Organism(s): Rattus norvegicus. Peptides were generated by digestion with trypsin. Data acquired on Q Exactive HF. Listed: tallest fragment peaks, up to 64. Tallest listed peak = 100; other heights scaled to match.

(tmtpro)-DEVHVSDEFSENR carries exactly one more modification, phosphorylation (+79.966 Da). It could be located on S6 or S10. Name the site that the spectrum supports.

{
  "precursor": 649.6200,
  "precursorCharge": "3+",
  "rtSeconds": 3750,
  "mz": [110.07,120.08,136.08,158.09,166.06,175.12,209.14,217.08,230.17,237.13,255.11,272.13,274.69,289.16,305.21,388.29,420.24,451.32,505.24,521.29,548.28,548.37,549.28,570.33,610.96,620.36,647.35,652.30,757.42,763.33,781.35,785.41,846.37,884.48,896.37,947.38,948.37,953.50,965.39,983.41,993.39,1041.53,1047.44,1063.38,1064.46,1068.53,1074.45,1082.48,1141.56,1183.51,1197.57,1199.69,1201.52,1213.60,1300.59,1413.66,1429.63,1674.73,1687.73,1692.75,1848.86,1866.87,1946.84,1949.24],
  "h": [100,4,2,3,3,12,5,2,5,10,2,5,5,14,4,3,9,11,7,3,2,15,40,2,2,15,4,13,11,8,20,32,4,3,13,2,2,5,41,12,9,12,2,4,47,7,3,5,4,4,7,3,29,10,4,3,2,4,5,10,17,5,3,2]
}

On the basis of y5 at 652.30, y6 at 781.35 and y7 at 896.37, the site that fits is S6, not S10. S6 is the modified position, so the peptide reads (tmtpro)-DEVHVS(ph)DEFSENR.

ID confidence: 0.99
Marked peaks: y1 (175.12) | y2 (289.16) | y4 (505.24) | y5 (652.30) | y6 (781.35) | y7 (896.37) | y8 (1063.38) | b1 (420.24) | b2 (549.28) | b4 (785.41) | b5 (884.48) | y1-NH3 (158.09) | y2-NH3 (272.13) | y6-H2O (763.33) | y8-H3PO4 (965.39) | y9-H3PO4 (1064.46) | y10-H3PO4 (1201.52) | y11-H3PO4 (1300.59) | y12-H3PO4 (1429.63) | b6-H3PO4 (953.50) | b7-H3PO4 (1068.53) | b8-H3PO4 (1197.57) | a2 (521.29) | a3 (620.36) | a4 (757.42) | precursor (1946.84) | int VH-CO (209.14) | int SE (217.08) | int VH (237.13) | imm H (110.07) | imm F (120.08) | tag ion (305.21)